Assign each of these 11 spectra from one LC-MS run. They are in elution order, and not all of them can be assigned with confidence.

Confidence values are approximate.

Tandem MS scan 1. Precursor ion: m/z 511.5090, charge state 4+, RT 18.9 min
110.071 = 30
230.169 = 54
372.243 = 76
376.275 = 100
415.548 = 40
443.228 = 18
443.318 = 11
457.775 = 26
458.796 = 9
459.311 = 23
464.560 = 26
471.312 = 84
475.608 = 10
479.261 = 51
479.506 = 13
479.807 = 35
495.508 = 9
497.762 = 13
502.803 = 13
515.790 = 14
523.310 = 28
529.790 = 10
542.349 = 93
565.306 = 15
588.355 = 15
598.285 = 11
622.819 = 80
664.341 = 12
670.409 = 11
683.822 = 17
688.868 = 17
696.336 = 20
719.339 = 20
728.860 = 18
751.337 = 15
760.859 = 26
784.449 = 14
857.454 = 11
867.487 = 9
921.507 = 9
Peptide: (+229.16)-AAVAAGNHHADM(+15.99)EM(+15.99)K(+229.16)
Assignment confidence: 0.99
Chemical formula: C79[13C]8H141N23[15N]2O27S2
Matched intensity: 73%
Protein: peptidylprolyl isomerase (FKBP4, A0ABI7Z705)
Organism: Felis catus
Fragment assignments:
ion	m/z
y1	376.275
y2	523.310
y11 2+	751.337
b2	372.243
b3	471.312
b4	542.349
b6	670.409
b7	784.449
b8	921.507
b9 2+	529.790
b10 2+	565.306
b11 2+	622.819
b11 3+	415.548
b12 2+	696.336
b12 3+	464.560
b13 2+	760.859
y2-CH4SO	459.311
y3-CH4SO	588.355
y11-CH4SO 2+	719.339
a3	443.318
precursor-CH4SO 4+	495.508
H immonium	110.071
intact tag	230.169

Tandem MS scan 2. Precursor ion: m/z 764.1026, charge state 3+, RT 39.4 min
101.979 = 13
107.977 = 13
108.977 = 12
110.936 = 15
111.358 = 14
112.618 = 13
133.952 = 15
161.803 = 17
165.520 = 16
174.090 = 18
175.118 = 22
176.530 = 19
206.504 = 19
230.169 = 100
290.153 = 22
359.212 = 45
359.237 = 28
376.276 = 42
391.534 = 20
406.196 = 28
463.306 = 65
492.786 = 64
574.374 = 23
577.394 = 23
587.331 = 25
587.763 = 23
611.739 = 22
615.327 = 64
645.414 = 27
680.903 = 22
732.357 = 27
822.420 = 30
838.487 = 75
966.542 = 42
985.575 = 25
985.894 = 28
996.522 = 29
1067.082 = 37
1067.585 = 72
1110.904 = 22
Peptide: (+229.16)-EANAPGQVPGERPLAPTK(+229.16)
Assignment confidence: 0.90
Chemical formula: C95[13C]8H170N26[15N]2O30
Matched intensity: 38%
Protein: Sulfatase-modifying factor enzyme-like domain-containing protein (SUMF1, A0ABI7W518)
Organism: Felis catus
Fragment assignments:
ion	m/z
y1	376.276
y3	574.374
y4	645.414
y14 2+	838.487
y17 2+	966.542
b1	359.212
b4	615.327
b8	996.522
a4	587.331
intact tag	230.169

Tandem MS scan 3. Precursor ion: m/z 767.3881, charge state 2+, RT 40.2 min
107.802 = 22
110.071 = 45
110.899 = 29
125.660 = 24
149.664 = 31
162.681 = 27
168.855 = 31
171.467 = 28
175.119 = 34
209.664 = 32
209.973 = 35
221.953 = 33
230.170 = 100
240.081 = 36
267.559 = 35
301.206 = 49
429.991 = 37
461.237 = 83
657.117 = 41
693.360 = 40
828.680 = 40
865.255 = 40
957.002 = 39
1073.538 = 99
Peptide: (+229.16)-AC(+57.02)PPGEGQVSFR
Assignment confidence: 0.90
Chemical formula: C63[13C]4H105N18[15N]O20S
Matched intensity: 40%
Protein: Rho guanine nucleotide exchange factor 12 (ARHGEF12, M3X136)
Organism: Felis catus
Fragment assignments:
ion	m/z
y1	175.119
y6	693.360
y10	1073.538
b1	301.206
b2	461.237
intact tag	230.170

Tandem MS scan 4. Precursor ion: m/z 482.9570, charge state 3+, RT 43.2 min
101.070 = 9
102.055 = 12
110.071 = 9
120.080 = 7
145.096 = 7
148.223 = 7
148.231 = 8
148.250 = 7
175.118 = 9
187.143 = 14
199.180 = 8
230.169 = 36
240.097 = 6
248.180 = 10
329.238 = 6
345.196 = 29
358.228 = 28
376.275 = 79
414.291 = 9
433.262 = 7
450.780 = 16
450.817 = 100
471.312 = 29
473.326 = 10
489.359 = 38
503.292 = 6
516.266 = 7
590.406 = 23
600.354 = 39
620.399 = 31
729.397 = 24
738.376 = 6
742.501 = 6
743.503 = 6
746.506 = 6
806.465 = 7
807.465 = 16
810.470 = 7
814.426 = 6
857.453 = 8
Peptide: (+229.16)-QIEEQTLK(+229.16)
Assignment confidence: 0.99
Chemical formula: C58[13C]8H113N13[15N]2O20
Matched intensity: 47%
Protein: FERM domain-containing protein (RDX, A0ABI7XKC6)
Organism: Felis catus
Fragment assignments:
ion	m/z
y1	376.275
y2	489.359
y3	590.406
b1	358.228
b2	471.312
b3	600.354
b4	729.397
b5	857.453
Q immonium	101.070
E immonium	102.055
intact tag	230.169

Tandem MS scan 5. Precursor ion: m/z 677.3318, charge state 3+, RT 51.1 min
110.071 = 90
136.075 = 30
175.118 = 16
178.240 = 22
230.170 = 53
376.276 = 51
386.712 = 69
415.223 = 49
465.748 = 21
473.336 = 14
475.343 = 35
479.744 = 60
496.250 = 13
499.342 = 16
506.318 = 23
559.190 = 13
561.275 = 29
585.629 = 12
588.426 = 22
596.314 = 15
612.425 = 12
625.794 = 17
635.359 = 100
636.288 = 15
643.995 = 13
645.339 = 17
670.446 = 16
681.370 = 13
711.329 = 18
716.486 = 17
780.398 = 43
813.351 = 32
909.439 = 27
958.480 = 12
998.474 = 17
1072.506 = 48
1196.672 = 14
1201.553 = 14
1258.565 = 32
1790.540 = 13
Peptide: (+229.16)-YLEHGEYEGNLYGTR
Assignment confidence: 0.99
Chemical formula: C88[13C]4H133N22[15N]O29
Matched intensity: 65%
Protein: Membrane palmitoylated protein 2 (MPP2, A0ABI7ZK92)
Organism: Felis catus
Fragment assignments:
ion	m/z
y1	175.118
y4	496.250
y7	780.398
y8	909.439
y9	1072.506
y10	1201.553
y11	1258.565
b2	506.318
b3	635.359
b4 2+	386.712
b5 2+	415.223
b6	958.480
b6 2+	479.744
b7 2+	561.275
b8 2+	625.794
b10 2+	711.329
H immonium	110.071
Y immonium	136.075
intact tag	230.170

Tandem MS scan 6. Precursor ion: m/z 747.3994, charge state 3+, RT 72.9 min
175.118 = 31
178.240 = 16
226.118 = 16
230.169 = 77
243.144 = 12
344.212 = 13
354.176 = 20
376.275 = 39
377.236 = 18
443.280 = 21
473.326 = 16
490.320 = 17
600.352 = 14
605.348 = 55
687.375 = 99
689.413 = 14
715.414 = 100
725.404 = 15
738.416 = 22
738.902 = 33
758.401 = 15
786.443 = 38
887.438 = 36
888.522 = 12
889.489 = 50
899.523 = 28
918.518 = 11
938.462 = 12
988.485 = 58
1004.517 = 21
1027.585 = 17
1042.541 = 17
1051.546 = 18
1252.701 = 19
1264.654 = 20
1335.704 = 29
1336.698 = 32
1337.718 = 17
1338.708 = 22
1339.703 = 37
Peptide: (+229.16)-ANNTQETPQQLVPSVASAR
Assignment confidence: 0.90
Chemical formula: C91[13C]4H159N28[15N]O33
Matched intensity: 39%
Protein: PDZ and LIM domain 5 (PDLIM5, A0ABI7XXG6)
Organism: Felis catus
Fragment assignments:
ion	m/z
y1	175.118
y7	687.375
y8	786.443
y9	899.523
y10	1027.585
y12	1252.701
b5	758.401
b6	887.438
b7	988.485
y5-H2O 2+	243.144
PQQ internal	354.176
intact tag	230.169

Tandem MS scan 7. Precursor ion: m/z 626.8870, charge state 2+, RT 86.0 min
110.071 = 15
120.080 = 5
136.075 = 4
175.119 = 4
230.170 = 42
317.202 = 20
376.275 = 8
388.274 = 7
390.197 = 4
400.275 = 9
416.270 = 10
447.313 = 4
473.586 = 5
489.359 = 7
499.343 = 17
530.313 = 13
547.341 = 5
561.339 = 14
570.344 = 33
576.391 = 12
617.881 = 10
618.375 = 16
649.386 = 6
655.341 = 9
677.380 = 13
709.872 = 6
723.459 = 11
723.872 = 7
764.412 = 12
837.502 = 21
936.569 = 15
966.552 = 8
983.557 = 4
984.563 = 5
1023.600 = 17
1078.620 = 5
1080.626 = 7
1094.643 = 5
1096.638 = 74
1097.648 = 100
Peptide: (+229.16)-SVNFSK(+229.16)L
Assignment confidence: 0.99
Chemical formula: C52[13C]8H99N11[15N]2O15
Matched intensity: 40%
Protein: Enoyl-CoA hydratase 1 (ECH1, A0ABI8AAK7)
Organism: Felis catus
Fragment assignments:
ion	m/z
y2	489.359
y3	576.391
y4	723.459
y5	837.502
y6	936.569
b1	317.202
b2	416.270
b3	530.313
b4	677.380
b5	764.412
b6 2+	561.339
a2	388.274
a4	649.386
precursor-H2O 2+	617.881
precursor-NH3 2+	618.375
F immonium	120.080
intact tag	230.170

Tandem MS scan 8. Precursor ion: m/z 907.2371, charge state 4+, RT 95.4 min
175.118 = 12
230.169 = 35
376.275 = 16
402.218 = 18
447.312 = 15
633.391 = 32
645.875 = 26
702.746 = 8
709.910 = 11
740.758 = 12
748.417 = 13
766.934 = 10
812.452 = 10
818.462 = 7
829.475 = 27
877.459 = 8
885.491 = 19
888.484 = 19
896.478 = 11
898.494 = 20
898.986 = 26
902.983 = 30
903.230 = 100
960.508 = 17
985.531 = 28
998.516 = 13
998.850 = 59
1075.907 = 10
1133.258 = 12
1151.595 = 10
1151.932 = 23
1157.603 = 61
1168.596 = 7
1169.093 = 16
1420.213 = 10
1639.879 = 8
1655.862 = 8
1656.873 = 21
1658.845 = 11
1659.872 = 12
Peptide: (+229.16)-GDVAFVK(+229.16)DQTVK(+229.16)ENTGGNNSEDWAK(+229.16)
Assignment confidence: 0.90
Chemical formula: C147[13C]16H257N37[15N]4O51
Matched intensity: 43%
Protein: Serotransferrin (TF, A0ABI7XZV6)
Organism: Felis catus
Fragment assignments:
ion	m/z
y1	376.275
y2	447.312
y3	633.391
y4	748.417
y5	877.459
y17 2+	1168.596
b2	402.218
b6	818.462
b8 2+	645.875
b9 2+	709.910
b22 3+	998.516
precursor-NH3 4+	902.983
intact tag	230.169
precursor-NH3 4+ M+1	903.230
y17 2+ M+1	1169.093

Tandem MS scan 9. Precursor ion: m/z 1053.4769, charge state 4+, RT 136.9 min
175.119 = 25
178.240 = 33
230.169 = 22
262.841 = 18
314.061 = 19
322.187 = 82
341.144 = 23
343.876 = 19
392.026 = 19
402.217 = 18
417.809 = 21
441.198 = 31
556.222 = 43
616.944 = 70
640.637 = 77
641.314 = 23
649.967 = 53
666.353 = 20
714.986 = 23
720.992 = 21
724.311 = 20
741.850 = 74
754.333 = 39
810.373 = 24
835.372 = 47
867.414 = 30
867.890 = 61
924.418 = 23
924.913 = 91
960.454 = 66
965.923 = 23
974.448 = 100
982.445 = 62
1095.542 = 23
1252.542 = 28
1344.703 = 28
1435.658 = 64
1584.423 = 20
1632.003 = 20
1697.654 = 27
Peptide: (+229.16)-GDAC(+57.02)K(+229.16)DDFDHDNVPDIDDIC(+57.02)PENIDISETDFR
Assignment confidence: 0.90
Chemical formula: C171[13C]8H270N44[15N]2O67S2
Matched intensity: 60%
Protein: Thrombospondin 1 (THBS1, A0ABI7YQD1)
Organism: Felis catus
Fragment assignments:
ion	m/z
y1	175.119
y2	322.187
y6	754.333
y7	867.414
y8	982.445
y12	1435.658
b2	402.217
b9 2+	741.850
b10 2+	810.373
b11 2+	867.890
b12 2+	924.913
b12 3+	616.944
b13 2+	974.448
b13 3+	649.967
PEN internal	341.144
PDID internal	441.198
PDIDD internal	556.222
intact tag	230.169

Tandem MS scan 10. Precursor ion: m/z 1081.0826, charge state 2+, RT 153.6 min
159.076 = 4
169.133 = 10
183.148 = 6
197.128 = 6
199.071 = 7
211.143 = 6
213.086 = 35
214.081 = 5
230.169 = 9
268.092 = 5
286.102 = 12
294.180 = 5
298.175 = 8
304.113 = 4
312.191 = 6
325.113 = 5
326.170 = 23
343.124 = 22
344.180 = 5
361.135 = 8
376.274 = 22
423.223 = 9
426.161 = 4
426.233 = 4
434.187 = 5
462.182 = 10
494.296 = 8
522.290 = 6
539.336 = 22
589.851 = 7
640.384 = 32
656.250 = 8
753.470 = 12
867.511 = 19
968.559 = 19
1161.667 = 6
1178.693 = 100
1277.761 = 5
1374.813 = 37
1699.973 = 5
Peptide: (+42.01)-SSSGTPDLPVPLTNLTYK(+229.16)
Assignment confidence: 0.99
Chemical formula: C94[13C]4H158N21[15N]O32
Matched intensity: 91%
Protein: Aldehyde dehydrogenase domain-containing protein (ALDH1A1, A0ABI7Y9T4)
Organism: Felis catus
Fragment assignments:
ion	m/z
y1	376.274
y2	539.336
y3	640.384
y4	753.470
y5	867.511
y6	968.559
y8	1178.693
y9	1277.761
y10	1374.813
y13	1699.973
b3	304.113
b4	361.135
b5	462.182
y8-NH3	1161.667
b2-H2O	199.071
b3-H2O	286.102
b4-H2O	343.124
b7-H2O	656.250
a5	434.187
GT internal	159.076
PV-CO internal	169.133
LP-CO internal	183.148
PV internal	197.128
LP internal	211.143
PD internal	213.086
PVP internal	294.180
PLT internal	312.191
PDL internal	326.170
PDLP internal	423.223
PLTN internal	426.233
PDLPV internal	522.290
intact tag	230.169

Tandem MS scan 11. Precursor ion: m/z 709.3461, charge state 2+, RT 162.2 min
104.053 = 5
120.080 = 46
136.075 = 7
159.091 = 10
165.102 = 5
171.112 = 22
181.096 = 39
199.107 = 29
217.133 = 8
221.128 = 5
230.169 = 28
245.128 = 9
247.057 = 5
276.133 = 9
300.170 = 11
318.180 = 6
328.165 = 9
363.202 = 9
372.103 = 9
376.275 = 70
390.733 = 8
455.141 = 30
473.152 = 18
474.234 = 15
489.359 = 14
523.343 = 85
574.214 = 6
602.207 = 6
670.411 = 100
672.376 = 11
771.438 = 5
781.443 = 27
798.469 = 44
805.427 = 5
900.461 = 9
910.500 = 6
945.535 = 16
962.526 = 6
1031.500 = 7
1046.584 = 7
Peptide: (+229.16)-EDC(+57.02)C(+57.02)TK(+229.16)F
Assignment confidence: 0.80
Other contenders: anything else (prob. 0.20)
Fragment assignments:
ion	m/z
y2	523.343
b2	474.234
F immonium	120.080
intact tag	230.169

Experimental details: The sample was sourced from Felis catus. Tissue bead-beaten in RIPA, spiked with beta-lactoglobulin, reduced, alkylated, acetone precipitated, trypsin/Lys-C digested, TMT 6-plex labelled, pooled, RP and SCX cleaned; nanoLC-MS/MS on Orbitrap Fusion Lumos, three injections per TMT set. Sample conditions: material: kidney cortex. Protein digestion was performed with trypsin. Instrument: Orbitrap Fusion Lumos.